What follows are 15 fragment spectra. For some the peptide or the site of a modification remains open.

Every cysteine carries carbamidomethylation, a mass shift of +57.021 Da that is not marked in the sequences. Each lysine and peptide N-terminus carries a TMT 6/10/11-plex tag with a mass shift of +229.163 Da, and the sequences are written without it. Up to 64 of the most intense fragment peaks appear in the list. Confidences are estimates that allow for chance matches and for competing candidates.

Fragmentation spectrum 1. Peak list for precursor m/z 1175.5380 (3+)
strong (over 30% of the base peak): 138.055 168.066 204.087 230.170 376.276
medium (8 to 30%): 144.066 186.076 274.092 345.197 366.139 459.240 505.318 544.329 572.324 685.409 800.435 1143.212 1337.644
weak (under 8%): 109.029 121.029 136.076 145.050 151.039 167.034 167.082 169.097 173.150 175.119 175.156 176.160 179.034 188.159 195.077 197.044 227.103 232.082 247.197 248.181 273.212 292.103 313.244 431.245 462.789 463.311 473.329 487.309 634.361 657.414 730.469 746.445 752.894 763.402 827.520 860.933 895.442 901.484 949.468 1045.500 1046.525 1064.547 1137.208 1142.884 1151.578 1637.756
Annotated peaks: 376.276 y1 | 505.318 y2 | 634.361 y3 | 763.402 y4 | 949.468 y6 | 752.894 y12++ | 860.933 y14++ | 345.197 b1 | 459.240 b2 | 572.324 b3 | 685.409 b4 | 800.435 b5 | 901.484 b6 | 1064.547 b7 | 1151.578 b8 | 1337.644 b10 | 1637.756 b13 | 487.309 y2-H2O | 895.442 y15-H3PO4++ | 1045.500 y18-H3PO4++ | 431.245 a2 | 544.329 a3 | 657.414 a4 | 1142.884 p-H3PO4+++ | 136.076 immonium Y | 230.170 cleaved tag | 1143.212 p-H3PO4+++ iso1
Assignment: DNLLDTYSADQGDS(ph)SEGGTLARGEEEEK
Probability: 80%
Not ruled out: DNLLDTYSADQGDSS(ph)EGGTLARGEEEEK (confidence 15%)
Positional isomers that this scan does not fully resolve.
Taxon: Homo sapiens

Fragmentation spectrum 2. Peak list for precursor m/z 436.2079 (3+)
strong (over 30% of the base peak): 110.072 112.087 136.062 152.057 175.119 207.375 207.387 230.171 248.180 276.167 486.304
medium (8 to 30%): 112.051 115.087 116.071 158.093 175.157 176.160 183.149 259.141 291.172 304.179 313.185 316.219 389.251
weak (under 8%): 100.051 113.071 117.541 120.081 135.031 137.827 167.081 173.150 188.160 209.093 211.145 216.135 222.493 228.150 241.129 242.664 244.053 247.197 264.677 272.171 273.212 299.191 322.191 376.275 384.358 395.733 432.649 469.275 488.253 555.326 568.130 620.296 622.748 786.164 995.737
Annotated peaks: 175.119 y1 | 276.167 y2 | 389.251 y3 | 486.304 y4 | 158.093 y1-NH3 | 259.141 y2-NH3 | 469.275 y4-NH3 | 555.326 y5-H3PO4 | 228.150 b2-H3PO4++ | 112.087 immonium R-NH3 | 230.171 cleaved tag
Assignment: S(ph)RTS(ph)PITR
Probability: 90%
Not ruled out: none close
Modifications: phosphorylation on S1 and phosphorylation on S4 | Calculated mass: 1305.6046 Da | Taxon: Homo sapiens | Order not fixed by the main ion series: S1-S4

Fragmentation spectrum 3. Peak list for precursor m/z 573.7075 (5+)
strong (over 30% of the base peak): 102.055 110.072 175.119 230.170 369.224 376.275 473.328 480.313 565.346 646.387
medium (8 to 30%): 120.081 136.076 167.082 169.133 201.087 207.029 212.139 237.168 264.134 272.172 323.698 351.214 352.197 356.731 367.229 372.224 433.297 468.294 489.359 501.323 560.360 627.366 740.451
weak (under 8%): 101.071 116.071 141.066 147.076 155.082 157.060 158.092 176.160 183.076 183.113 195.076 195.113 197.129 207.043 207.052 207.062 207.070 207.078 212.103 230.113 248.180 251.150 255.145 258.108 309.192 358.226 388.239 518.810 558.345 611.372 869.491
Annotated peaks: no assignments
Assignment: unidentified

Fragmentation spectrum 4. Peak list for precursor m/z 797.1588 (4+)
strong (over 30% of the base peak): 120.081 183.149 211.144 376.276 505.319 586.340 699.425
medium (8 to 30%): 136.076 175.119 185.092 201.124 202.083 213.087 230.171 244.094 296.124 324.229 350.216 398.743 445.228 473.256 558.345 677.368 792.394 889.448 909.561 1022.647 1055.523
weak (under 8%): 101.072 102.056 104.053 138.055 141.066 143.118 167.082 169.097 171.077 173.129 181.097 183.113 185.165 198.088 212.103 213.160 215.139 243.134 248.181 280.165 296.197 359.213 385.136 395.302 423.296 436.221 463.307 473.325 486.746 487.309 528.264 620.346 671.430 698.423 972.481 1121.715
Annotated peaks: no assignments
Assignment: no confident match

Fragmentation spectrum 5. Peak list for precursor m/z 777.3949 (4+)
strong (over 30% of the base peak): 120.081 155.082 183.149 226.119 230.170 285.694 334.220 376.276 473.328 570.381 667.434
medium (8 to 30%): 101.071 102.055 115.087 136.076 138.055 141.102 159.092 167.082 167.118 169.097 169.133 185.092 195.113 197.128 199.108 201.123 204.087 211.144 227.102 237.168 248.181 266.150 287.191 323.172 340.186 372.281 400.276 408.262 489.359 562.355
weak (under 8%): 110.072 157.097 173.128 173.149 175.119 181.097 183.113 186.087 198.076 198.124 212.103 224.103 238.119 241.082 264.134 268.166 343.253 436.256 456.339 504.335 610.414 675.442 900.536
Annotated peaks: no assignments
Assignment: unknown

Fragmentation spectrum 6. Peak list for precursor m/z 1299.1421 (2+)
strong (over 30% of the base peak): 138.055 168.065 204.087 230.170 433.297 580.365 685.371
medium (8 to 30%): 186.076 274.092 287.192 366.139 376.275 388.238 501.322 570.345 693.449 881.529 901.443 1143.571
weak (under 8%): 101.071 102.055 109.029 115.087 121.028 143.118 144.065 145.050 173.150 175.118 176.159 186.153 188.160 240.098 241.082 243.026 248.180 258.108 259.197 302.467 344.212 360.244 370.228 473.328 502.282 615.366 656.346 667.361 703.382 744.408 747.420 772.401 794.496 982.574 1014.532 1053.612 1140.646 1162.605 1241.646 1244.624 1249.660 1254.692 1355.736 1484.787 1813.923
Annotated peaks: no assignments
Assignment: no confident match

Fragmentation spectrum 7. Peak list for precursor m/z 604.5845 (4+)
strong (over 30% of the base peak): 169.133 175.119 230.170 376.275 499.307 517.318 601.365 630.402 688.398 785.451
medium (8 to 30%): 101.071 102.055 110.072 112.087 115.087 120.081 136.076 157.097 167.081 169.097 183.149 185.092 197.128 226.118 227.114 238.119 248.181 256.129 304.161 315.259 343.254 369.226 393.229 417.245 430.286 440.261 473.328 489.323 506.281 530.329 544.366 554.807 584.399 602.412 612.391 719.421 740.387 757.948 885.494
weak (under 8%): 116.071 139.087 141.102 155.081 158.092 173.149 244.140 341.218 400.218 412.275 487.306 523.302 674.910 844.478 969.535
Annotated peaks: 175.119 y1 | 304.161 y2 | 417.245 y3 | 530.329 y4 | 601.365 y5 | 688.398 y6 | 785.451 y7 | 393.229 y7++ | 969.535 y9 | 343.254 b1 | 430.286 b2 | 517.318 b3 | 630.402 b4 | 158.092 y1-NH3 | 400.218 y3-NH3 | 844.478 y16-H3PO4++ | 412.275 b2-H2O | 499.307 b3-H2O | 612.391 b4-H2O | 674.910 b11-H3PO4++ | 315.259 a1 | 489.323 a3 | 602.412 a4 | 157.097 int(PS-CO) | 167.081 int(PS-H2O) | 169.133 int(PV-CO) | 185.092 int(PS) | 197.128 int(PV) | 238.119 int(PSA-H2O) | 244.140 int(SR) | 256.129 int(PSA) | 440.261 int(PVSR) | 102.055 immonium E | 112.087 immonium R-NH3 | 230.170 cleaved tag
Assignment: ISSLPVSRPIS(ph)PSPSAILER
Probability: 70%
Not ruled out: ISSLPVS(ph)RPISPSPSAILER (confidence 20%)
Positional isomers that this scan does not fully resolve.
Taxon: Homo sapiens

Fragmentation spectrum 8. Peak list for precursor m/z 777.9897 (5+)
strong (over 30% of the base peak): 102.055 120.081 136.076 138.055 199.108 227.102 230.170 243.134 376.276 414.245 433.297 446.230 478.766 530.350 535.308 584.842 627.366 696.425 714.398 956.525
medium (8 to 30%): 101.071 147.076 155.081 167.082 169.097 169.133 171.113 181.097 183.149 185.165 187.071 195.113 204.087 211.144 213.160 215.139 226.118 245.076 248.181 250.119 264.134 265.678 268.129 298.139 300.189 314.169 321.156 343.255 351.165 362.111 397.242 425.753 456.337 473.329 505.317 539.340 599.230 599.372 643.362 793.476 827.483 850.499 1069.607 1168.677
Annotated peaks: no assignments
Assignment: no reliable match

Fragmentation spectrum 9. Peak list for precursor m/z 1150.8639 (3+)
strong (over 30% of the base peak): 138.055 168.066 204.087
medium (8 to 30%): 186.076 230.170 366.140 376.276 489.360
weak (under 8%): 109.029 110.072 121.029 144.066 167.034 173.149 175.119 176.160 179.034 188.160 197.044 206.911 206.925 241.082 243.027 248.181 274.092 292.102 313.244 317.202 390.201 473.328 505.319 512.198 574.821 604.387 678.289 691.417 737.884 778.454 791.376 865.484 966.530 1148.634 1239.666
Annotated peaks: no assignments
Assignment: not identified

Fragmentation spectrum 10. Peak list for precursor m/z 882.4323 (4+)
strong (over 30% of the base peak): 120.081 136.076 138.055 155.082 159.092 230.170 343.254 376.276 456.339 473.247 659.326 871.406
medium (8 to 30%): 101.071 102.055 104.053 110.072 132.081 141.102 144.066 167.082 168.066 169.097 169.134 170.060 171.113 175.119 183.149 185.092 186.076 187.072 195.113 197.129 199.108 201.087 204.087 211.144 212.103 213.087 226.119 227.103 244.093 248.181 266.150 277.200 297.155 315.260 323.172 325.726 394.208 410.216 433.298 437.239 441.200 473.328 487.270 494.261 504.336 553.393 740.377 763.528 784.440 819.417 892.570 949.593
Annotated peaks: no assignments
Assignment: no confident match

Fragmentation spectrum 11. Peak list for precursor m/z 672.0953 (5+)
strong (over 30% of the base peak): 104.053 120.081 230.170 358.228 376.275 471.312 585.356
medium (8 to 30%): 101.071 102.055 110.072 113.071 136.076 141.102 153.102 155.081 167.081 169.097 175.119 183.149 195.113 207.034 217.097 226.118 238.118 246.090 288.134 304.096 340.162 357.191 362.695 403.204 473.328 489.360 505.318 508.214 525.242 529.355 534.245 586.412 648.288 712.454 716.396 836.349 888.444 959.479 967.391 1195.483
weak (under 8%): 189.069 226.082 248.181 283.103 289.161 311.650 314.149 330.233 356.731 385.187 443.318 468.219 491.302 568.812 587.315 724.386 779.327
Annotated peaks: 175.119 y1 | 289.161 y2 | 403.204 y3 | 534.245 y4 | 648.288 y5 | 779.327 y6 | 836.349 y7 | 967.391 y8 | 1195.483 y10 | 358.228 b2 | 471.312 b3 | 585.356 b4 | 716.396 b5 | 888.444 b7 | 959.479 b8 | 330.233 a2 | 443.318 a3 | 141.102 int(PA-CO) | 155.081 int(GP) | 169.097 int(PA) | 189.069 int(MG) | 195.113 int(PP) | 226.118 int(PAG) | 246.090 int(NM) | 304.096 int(MGD) | 101.071 immonium Q | 104.053 immonium M | 120.081 immonium F | 230.170 cleaved tag
Assignment: GAINMGDAFS(ph)PAPAGN(deam)QGPPPMMGMNMNNR picked at isotope +1
Probability: 40%
Not ruled out: GAINMGDAFS(ph)PAPAGNQGPPPMMGMNMNNR picked at isotope +2 (confidence 35%); GAINMGDAFS(ph)PAPAGNQ(deam)GPPPMMGMNMNNR picked at isotope +1 (confidence 10%)
Deamidation and a 13C precursor both add about 1 Da.
Taxon: Homo sapiens

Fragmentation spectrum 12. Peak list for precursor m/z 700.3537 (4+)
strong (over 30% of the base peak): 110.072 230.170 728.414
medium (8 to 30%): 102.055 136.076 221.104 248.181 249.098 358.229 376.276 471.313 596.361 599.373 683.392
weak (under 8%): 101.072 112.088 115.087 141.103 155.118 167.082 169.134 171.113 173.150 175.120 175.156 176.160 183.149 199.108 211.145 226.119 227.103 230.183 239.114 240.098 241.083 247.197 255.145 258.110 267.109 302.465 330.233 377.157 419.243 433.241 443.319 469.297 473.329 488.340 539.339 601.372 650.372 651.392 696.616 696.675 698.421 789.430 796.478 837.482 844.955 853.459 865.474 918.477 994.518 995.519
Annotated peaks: no assignments
Assignment: none found

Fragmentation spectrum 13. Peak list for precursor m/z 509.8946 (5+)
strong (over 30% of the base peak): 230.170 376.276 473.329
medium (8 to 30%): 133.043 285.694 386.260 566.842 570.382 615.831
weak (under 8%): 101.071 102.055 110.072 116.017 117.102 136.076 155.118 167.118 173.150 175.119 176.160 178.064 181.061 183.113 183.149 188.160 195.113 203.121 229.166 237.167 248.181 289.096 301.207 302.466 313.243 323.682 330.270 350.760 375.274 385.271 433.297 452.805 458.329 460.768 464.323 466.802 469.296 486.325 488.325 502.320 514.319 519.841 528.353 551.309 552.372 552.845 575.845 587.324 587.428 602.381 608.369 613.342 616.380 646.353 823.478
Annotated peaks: no assignments
Assignment: unknown

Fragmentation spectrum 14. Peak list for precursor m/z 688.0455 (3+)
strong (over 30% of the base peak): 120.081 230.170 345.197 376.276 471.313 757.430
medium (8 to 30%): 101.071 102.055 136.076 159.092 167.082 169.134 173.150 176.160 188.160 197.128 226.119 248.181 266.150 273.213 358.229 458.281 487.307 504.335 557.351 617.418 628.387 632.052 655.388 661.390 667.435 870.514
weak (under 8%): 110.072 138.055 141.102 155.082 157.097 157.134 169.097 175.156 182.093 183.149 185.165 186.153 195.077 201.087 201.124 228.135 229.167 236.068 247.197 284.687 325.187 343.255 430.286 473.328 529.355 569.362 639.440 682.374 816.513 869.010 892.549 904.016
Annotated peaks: no assignments
Assignment: no reliable match

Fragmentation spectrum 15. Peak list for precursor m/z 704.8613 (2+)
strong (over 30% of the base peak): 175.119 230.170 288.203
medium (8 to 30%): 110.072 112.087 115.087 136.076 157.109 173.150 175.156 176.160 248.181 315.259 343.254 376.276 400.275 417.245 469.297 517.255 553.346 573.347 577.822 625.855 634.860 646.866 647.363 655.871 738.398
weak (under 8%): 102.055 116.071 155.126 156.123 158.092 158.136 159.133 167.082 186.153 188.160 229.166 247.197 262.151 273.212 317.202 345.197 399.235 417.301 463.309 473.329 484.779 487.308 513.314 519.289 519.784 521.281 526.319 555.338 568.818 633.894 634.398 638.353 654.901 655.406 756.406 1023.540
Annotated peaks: 175.119 y1 | 288.203 y2 | 417.245 y3 | 573.347 y4 | 343.254 b1 | 400.275 b2 | 157.109 y1-H2O | 158.092 y1-NH3 | 399.235 y3-H2O | 555.338 y4-H2O | 469.297 b3-H3PO4 | 526.319 b4-H3PO4 | 738.398 b6-H3PO4 | 1023.540 b8-H3PO4 | 568.818 b9-H3PO4++ | 315.259 a1 | 655.871 p-H3PO4++ | 102.055 immonium E | 112.087 immonium R-NH3 | 230.170 cleaved tag
Assignment: LGS(ph)GPDRELR
Probability: 99%
Not ruled out: none close
Modifications: phosphorylation on S3 | Calculated mass: 1407.7074 Da | Taxon: Homo sapiens | Order not fixed by the main ion series: S3-D6

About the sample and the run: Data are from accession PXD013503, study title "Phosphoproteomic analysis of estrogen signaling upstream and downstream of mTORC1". Source organism: Homo sapiens. Recorded on Q Exactive.